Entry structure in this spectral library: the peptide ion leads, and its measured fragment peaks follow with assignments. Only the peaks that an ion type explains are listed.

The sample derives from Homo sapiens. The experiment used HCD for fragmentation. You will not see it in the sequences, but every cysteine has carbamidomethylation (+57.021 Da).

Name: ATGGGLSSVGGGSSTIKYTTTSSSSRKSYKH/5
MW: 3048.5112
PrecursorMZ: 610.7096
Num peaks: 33
110.071 16 imm H
136.075 5 imm Y
145.097 17 a(2)
156.076 68 y(1)
159.112 10 internal-SV-CO
173.092 21 b(2)
173.128 7 internal-LS-CO
187.107 4 internal-SV
201.123 4 internal-LS
215.139 4 internal-TI
285.154 4 internal-GGGL
439.230 8 b(6)-H2O
457.239 5 b(6)
526.260 6 b(7)-H2O
544.275 4 b(7)
583.795 3 y(10)++
613.292 20 b(8)-H2O
631.304 9 b(8)
634.321 5 y(11)++
684.849 4 y(12)++
685.345 4 y(12)++ isotope
688.021 4 y(18)+++
688.355 7 y(18)+++ isotope
717.026 4 y(19)+++
717.362 6 y(19)+++ isotope
755.047 20 y(21)+++
774.055 100 y(22)+++
807.079 9 y(23)+++
816.901 8 y(14)++
836.089 6 y(24)+++
865.097 6 y(25)+++
880.947 7 y(15)++
937.482 3 y(16)++
Confidence: almost certain